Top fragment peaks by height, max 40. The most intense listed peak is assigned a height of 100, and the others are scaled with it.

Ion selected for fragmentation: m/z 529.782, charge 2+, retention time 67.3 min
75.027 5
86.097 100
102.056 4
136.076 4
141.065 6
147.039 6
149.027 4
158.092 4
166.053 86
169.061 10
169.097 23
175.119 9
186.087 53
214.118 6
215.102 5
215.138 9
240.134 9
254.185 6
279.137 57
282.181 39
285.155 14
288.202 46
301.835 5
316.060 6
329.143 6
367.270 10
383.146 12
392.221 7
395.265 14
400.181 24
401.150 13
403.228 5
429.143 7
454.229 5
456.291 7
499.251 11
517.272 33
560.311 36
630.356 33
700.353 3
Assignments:
* 166.05 = y1 +M[Oxidation]
* 279.14 = y2 +I
* 392.22 = y3 +I
* 560.31 = y5 +PA
* 186.09 = b2 +AN
* 285.16 = b3 +V
* 400.18 = b4 +D
* 499.25 = b5 +V
* 102.06 = y1-CH4SO
* 215.14 = y2-CH4SO
* 169.06 = b2-NH3
* 158.09 = a2
* 169.10 = internal PA
* 214.12 = internal NV
* 215.10 = internal VD
* 282.18 = internal PAI
* 329.14 = internal NVD
* 395.27 = internal PAII
* 86.10 = Imm-L/I
Peptide call: ANVDVPAIIM[Oxidation] (high)
Modifications: oxidation on M10
Monoisotopic mass: 1057.5478 Da
Explained intensity: 69%
Protein's organism: Sordaria macrospora

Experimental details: Species: Sordaria macrospora. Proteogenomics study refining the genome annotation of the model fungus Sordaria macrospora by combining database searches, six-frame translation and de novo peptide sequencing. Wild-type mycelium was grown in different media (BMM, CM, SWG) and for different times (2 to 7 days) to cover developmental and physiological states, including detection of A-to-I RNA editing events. Sample conditions: strain: R19027 (wild type); genotype: wild type; genome: PRJNA391581; material: mycelium; time: 7 days; medium: BMM liquid medium; method: trypsin digestion, pH 8. Digestion: trypsin.